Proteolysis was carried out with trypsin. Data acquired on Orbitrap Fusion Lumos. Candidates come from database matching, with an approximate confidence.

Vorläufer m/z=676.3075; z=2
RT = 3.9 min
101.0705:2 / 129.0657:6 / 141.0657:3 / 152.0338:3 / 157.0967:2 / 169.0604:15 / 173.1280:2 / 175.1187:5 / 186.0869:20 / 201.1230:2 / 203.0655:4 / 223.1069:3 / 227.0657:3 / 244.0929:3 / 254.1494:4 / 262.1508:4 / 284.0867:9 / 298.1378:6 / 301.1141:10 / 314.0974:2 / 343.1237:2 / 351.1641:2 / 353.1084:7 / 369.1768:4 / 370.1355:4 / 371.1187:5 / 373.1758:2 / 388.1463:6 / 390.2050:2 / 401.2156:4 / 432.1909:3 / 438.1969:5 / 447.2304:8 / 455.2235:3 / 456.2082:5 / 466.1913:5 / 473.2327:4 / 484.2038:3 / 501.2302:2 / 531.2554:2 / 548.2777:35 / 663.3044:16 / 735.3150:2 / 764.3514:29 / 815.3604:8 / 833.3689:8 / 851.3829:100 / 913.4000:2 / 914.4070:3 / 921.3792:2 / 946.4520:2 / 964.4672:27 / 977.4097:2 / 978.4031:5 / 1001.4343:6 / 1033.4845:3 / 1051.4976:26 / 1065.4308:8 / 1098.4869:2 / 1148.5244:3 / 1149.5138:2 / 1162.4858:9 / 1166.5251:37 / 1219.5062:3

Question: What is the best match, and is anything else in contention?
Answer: GQDSLSTDTGQSR
Estimated confidence: very high
Next best: -

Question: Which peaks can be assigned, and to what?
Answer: 101.0705 immonium Q | 169.0604 b(2)-NH3 | 173.1280 SL-CO internal | 175.1187 y(1) | 186.0869 b(2) | 201.1230 SL internal | 203.0655 DS internal | 244.0929 QD internal | 262.1508 y(2) | 284.0867 b(3)-NH3 | 301.1141 b(3) | 370.1355 b(4)-H2O | 371.1187 b(4)-NH3 | 388.1463 b(4) | 390.2050 y(3) | 447.2304 y(4) | 473.2327 a(5) | 484.2038 b(5)-NH3 | 501.2302 b(5) | 531.2554 y(5)-NH3 | 548.2777 y(5) | 663.3044 y(6) | 764.3514 y(7) | 833.3689 y(8)-H2O | 851.3829 y(8) | 946.4520 y(9)-H2O | 964.4672 y(9) | 1033.4845 y(10)-H2O | 1051.4976 y(10) | 1148.5244 y(11)-H2O | 1166.5251 y(11)

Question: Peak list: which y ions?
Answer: y1, y2, y3, y4, y5, y6, y7, y8, y9, y10 and y11.

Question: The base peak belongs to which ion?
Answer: m/z 851.3829 is labelled y(8), which refers to the last 8 residues (STDTGQSR), charge 1+.

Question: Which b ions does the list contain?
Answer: b2, b3, b4 and b5.